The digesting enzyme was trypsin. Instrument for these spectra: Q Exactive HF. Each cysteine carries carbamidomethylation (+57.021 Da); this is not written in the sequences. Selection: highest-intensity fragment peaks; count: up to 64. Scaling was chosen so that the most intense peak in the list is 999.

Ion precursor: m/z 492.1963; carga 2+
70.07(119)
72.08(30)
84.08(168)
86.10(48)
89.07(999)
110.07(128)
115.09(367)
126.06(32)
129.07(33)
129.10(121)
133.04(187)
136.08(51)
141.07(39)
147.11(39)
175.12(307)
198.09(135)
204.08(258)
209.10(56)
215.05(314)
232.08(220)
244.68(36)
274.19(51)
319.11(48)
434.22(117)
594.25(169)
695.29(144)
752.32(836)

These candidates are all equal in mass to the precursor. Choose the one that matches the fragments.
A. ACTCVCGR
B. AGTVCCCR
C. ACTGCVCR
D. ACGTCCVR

D, which is ACGTCCVR. Matched b and y fragment ions: 3 for A, 2 for B, 5 for C and 7 for D.

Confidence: 99%
Ion assignments: 175.12: y1; 274.19: y2; 434.22: y3; 594.25: y4; 695.29: y5; 752.32: y6; 232.08: b2; 204.08: a2; 319.11: internal CGT; 72.08: imm V; 133.04: imm C(cam)